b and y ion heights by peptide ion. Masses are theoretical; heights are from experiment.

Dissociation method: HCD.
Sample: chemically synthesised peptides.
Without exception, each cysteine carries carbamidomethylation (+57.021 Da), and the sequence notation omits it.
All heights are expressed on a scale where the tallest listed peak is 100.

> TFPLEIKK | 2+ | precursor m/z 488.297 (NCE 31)
<pre>
[147.113 5] (y1)
[249.123 17] (b2)
[275.208 8] (y2)
[364.239 52] (y6^2+)
[388.292 8] (y3)
[437.773 4] (y7^2+)
[517.334 12] (y4)
[630.419 10] (y5)
[727.471 100] (y6)
</pre>

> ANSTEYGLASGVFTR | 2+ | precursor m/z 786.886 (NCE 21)
<pre>
[175.119 7] (y1)
[186.087 14] (b2)
[273.119 13] (b3)
[276.167 12] (y2)
[374.167 6] (b4)
[423.235 41] (y3)
[503.210 26] (b5)
[522.303 8] (y4)
[579.325 41] (y5)
[600.306 2] (y11^2+)
[650.830 5] (y12^2+)
[666.357 64] (y6)
[694.346 14] (y13^2+)
[723.294 8] (b7)
[737.394 97] (y7)
[751.368 3] (y14^2+)
[836.378 24] (b8)
[850.478 26] (y8)
[907.500 100] (y9)
[994.448 10] (b10)
[1051.469 2] (b11)
[1070.563 83] (y10)
[1150.537 13] (b12)
[1199.605 25] (y11)
[1297.606 3] (b13)
[1300.653 12] (y12)
[1387.685 10] (y13)
[1398.654 2] (b14)
</pre>

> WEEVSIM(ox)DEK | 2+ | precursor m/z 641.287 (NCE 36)
<pre>
[147.113 22] (y1)
[276.155 50] (y2)
[316.129 70] (b2)
[391.182 39] (y3)
[445.172 39] (b3)
[538.218 79] (y4)
[544.240 3] (b4)
[651.302 27] (y5)
[738.334 100] (y6)
[837.402 46] (y7)
[966.445 55] (y8)
[1095.487 27] (y9)
</pre>

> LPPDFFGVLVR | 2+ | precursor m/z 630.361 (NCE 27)
<pre>
[175.119 1] (y1)
[211.144 16] (b2)
[525.293 10] (y9^2+)
[543.361 3] (y5)
[570.292 1] (b5)
[573.819 100] (y10^2+)
[690.430 3] (y6)
[837.498 4] (y7)
[952.525 2] (y8)
[1049.578 44] (y9)
</pre>

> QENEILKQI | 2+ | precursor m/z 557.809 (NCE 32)
<pre>
[132.102 34] (y1)
[258.108 34] (b2)
[260.160 54] (y2)
[372.151 9] (b3)
[388.255 100] (y3)
[492.261 23] (b8^2+)
[501.194 28] (b4)
[501.340 47] (y4)
[614.278 18] (b5)
[614.424 21] (y5)
[743.466 11] (y6)
[855.457 15] (b7)
[857.509 22] (y7)
[983.516 8] (b8)
[986.552 7] (y8)
</pre>

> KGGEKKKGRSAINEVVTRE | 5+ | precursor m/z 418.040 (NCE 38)
<pre>
[148.060 5] (y1)
[186.124 2] (b2)
[252.642 1] (y4^2+)
[304.162 5] (y2)
[372.188 4] (b4)
[376.560 2] (b11^3+)
[378.740 1] (b7^2+)
[405.209 53] (y3)
[414.254 2] (b12^3+)
[452.269 10] (b13^3+)
[495.283 2] (b14^3+)
[500.283 13] (b5)
[504.278 100] (y4)
[528.817 1] (b10^2+)
[564.336 7] (b11^2+)
[603.346 6] (y5)
[620.878 9] (b12^2+)
[628.378 4] (b6)
[677.899 20] (b13^2+)
[742.421 3] (b14^2+)
</pre>

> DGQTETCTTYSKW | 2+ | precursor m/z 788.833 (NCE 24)
<pre>
[173.056 20] (b2)
[205.097 21] (y1)
[301.114 62] (b3)
[333.192 47] (y2)
[402.162 49] (b4)
[420.224 72] (y3)
[523.734 3] (y8^2+)
[531.205 23] (b5)
[583.287 51] (y4)
[632.252 17] (b6)
[638.779 6] (y10^2+)
[684.335 37] (y5)
[686.788 4] (b12^2+)
[702.809 17] (y11^2+)
[731.319 4] (y12^2+)
[785.383 29] (y6)
[792.283 8] (b7)
[893.331 9] (b8)
[945.413 47] (y7)
[994.378 9] (b9)
[1046.461 100] (y8)
[1175.504 54] (y9)
[1244.474 7] (b11)
[1276.551 70] (y10)
[1372.568 2] (b12)
</pre>

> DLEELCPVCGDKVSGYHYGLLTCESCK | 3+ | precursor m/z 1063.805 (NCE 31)
<pre>
[147.113 9] (y1)
[229.118 57] (b2)
[307.143 17] (y2)
[358.161 72] (b3)
[394.175 24] (y3)
[487.203 100] (b4)
[523.218 4] (y4)
[600.288 33] (b5)
[683.249 17] (y5)
[684.308 9] (y11^2+)
[760.318 15] (b6)
[784.296 33] (y6)
[837.866 4] (y14^2+)
[897.380 24] (y7)
[951.448 15] (y16^2+)
[956.439 4] (b8)
[980.432 7] (b17^2+)
[1010.465 7] (y8)
[1037.472 9] (y18^2+)
[1067.486 39] (y9)
[1117.487 19] (y19^2+)
[1167.022 4] (y20^2+)
[1215.548 85] (y21^2+)
[1230.549 33] (y10)
[1295.563 28] (y22^2+)
[1352.105 7] (y23^2+)
[1367.608 13] (y11)
[1674.725 9] (y14)
</pre>

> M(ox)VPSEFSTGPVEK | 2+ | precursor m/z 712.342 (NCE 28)
<pre>
[147.113 1] (y1)
[247.111 22] (b2)
[276.155 2] (y2)
[344.164 1] (b3)
[472.277 4] (y4)
[529.298 6] (y5)
[589.290 57] (y11^2+)
[630.346 5] (y6)
[717.378 8] (y7)
[864.446 10] (y8)
[993.489 7] (y9)
[1080.521 10] (y10)
[1177.573 100] (y11)
</pre>

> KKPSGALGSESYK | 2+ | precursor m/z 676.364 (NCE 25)
<pre>
[147.113 4] (y1)
[257.197 31] (b2)
[397.208 2] (y3)
[548.269 27] (y11^2+)
[603.312 4] (b12^2+)
[612.317 44] (y12^2+)
[670.304 4] (y6)
[783.388 2] (y7)
[854.425 2] (y8)
[911.447 4] (y9)
[955.521 2] (b10)
[998.479 4] (y10)
[1095.532 100] (y11)
[1205.616 2] (b12)
</pre>

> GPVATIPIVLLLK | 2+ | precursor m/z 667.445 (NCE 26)
<pre>
[147.113 2] (y1)
[155.081 28] (b2)
[254.150 33] (b3)
[260.197 3] (y2)
[325.187 26] (b4)
[373.281 3] (y3)
[426.235 14] (b5)
[486.365 4] (y4)
[539.319 19] (b6)
[585.433 2] (y5)
[638.934 3] (y12^2+)
[698.517 1] (y6)
[795.570 100] (y7)
[908.654 21] (y8)
[1009.702 44] (y9)
[1080.739 41] (y10)
[1179.807 9] (y11)
</pre>

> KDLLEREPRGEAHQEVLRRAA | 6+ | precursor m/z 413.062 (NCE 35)
<pre>
[161.092 1] (y2)
[244.129 4] (b2)
[293.693 7] (y5^2+)
[317.193 5] (y3)
[343.227 25] (y6^2+)
[357.213 2] (b3)
[360.540 29] (y9^3+)
[378.224 4] (b6^2+)
[384.220 15] (y10^3+)
[398.891 1] (b10^3+)
[407.748 39] (y7^2+)
[441.905 2] (b11^3+)
[442.745 7] (b7^2+)
[446.241 4] (y12^3+)
[471.778 100] (y8^2+)
[473.294 2] (y4)
[511.271 19] (b13^3+)
[530.625 15] (y14^3+)
[540.307 12] (y9^2+)
[575.826 4] (y10^2+)
[662.354 1] (b11^2+)
[668.858 2] (y12^2+)
</pre>